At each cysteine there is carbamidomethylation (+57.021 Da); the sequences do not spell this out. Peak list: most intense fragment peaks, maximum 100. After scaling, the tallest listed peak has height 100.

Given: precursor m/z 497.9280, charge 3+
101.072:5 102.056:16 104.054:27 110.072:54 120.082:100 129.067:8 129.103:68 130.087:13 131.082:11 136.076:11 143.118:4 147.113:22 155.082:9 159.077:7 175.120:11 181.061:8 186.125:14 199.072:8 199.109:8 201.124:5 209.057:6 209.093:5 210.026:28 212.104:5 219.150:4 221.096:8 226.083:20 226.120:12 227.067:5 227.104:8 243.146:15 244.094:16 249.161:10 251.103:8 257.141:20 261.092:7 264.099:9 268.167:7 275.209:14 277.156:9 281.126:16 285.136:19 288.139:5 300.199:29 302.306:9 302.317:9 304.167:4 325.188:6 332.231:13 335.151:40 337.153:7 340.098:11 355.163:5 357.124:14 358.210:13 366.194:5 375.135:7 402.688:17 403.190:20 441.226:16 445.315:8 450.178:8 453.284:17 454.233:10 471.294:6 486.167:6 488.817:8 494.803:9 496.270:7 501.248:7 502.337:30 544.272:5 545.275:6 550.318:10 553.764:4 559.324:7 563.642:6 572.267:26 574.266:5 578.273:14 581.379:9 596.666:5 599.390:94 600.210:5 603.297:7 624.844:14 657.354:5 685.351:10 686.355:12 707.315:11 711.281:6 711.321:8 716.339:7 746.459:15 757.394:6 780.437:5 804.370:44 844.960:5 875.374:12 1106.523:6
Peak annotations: y1 = 147.113, y2 = 275.209, y3 = 332.231, y4 = 445.315, y5 = 502.337, y6 = 599.390, y6^2 = 300.199, y7 = 746.459, y9^2 = 494.803, y10^2 = 559.324, y11^2 = 624.844, b2 = 244.094, b3 = 375.135, y1-H2O = 129.103, y1-NH3 = 130.087, y10-H2O^2 = 550.318, b2-H2O = 226.083, b2-NH3 = 227.067, b3-H2O = 357.124, b4-H2O = 486.167, b5-H2O = 600.210, b7-H2O = 875.374, b10-NH3^2 = 572.267, a1 = 102.056, int PGL = 268.167, int PGLG = 325.188, int PGLGK = 453.284, Imm-M = 104.054, Imm-F = 120.082
Top candidate: ENMENKFPGLGKK, probability 0.99
Modifications: none; Chemical formula: C65H106N18O20S; Theoretical neutral mass: 1490.7551 Da; Error: +4.7 ppm; Share of listed intensity explained: 46%; Cleavages seen: 10 of 12; Order not shown by the fragments: E1-N2, N5-K6

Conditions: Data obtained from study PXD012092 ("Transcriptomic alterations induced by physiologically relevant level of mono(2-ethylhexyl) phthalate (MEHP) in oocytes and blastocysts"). Sample species: Bos taurus. Protein cleavage by trypsin. What were the spectra measured on? Q Exactive.